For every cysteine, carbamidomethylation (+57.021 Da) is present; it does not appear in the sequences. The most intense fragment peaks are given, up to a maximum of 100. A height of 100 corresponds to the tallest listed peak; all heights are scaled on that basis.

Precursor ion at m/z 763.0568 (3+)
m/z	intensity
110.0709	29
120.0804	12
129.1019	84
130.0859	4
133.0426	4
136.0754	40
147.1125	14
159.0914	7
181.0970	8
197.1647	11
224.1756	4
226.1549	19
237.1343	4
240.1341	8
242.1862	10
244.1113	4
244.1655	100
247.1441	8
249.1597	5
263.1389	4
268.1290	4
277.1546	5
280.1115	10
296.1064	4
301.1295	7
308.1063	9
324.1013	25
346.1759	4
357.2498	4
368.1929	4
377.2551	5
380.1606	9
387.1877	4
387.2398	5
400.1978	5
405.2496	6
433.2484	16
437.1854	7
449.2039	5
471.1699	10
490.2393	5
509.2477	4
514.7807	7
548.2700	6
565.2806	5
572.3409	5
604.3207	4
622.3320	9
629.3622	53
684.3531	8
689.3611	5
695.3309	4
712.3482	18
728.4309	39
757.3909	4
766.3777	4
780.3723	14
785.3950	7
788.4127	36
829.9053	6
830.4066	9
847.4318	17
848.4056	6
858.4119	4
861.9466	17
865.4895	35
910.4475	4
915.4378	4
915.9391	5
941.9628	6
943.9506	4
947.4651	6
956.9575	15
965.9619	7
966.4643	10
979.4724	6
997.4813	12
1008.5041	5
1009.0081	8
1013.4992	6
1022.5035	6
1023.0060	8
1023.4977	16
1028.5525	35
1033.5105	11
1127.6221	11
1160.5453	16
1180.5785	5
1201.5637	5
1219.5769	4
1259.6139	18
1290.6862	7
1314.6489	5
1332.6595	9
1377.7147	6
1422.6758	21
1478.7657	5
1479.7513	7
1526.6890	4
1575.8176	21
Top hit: KIYCFPTSYVYHVGGGTLPK (0.99)
Modifications: only the fixed ones
Chemical formula: C108H159N25O28S
Intensity explained: 83%
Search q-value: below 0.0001
Precursor neutral mass: 2286.149 Da
Peak labels: 110.0709 = immonium H; 120.0804 = immonium F; 129.1019 = y(1)-H2O; 130.0859 = y(1)-NH3; 133.0426 = immonium C(cam); 136.0754 = immonium Y; 147.1125 = y(1); 224.1756 = b(2)-H2O; 226.1549 = y(2)-H2O; 237.1343 = int(HV); 242.1862 = b(2); 244.1655 = y(2); 249.1597 = y(5)-H2O++; 263.1389 = int(YV); 277.1546 = int(IY); 280.1115 = int(CF-CO); 296.1064 = int(YC-CO); 301.1295 = int(YH); 308.1063 = int(CF); 324.1013 = int(YC); 346.1759 = int(FPT); 357.2498 = y(3); 377.2551 = a(3); 387.2398 = b(3)-H2O; 400.1978 = int(VYH); 405.2496 = b(3); 433.2484 = y(9)++; 437.1854 = int(IYC); 449.2039 = int(PTSY); 471.1699 = int(YCF); 490.2393 = b(8)-H2O++; 514.7807 = y(10)++; 548.2700 = int(PTSYV); 565.2806 = b(4); 572.3409 = y(6); 629.3622 = y(7); 684.3531 = a(5); 689.3611 = y(13)++; 712.3482 = b(5); 728.4309 = y(8); 780.3723 = b(12)++; 788.4127 = y(15)++; 829.9053 = b(13)++; 830.4066 = b(13)++ 13C; 858.4119 = b(14)++; 861.9466 = y(16)++; 865.4895 = y(9); 910.4475 = b(7); 915.4378 = b(16)++; 915.9391 = b(16)++ 13C; 941.9628 = y(17)++; 956.9575 = b(17)-H2O++; 965.9619 = b(17)++; 966.4643 = b(17)++ 13C; 979.4724 = b(8)-H2O; 997.4813 = b(8); 1013.4992 = b(18)-H2O++; 1022.5035 = b(18)++; 1023.0060 = b(18)++ 13C; 1023.4977 = y(18)++; 1028.5525 = y(10); 1127.6221 = y(11); 1160.5453 = b(9); 1259.6139 = b(10); 1290.6862 = y(12); 1377.7147 = y(13); 1422.6758 = b(11); 1478.7657 = y(14); 1575.8176 = y(15)
Probable co-eluting peptide: EKEIYVAGGCFWGTEHYIK/3 at m/z 763.03, with 387.1877 = b(3); 847.4318 = y(7); 1033.5105 = y(8); 1180.5785 = y(9)

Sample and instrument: The sample comes from Prevotella intermedia ATCC 25611 = DSM 20706. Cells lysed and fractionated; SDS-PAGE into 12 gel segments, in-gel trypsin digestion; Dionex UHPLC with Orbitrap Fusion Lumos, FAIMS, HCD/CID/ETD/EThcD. Conditions of this sample: strain: ATCC 25611. The proteins were cleaved with trypsin. The data come from Orbitrap Fusion Lumos.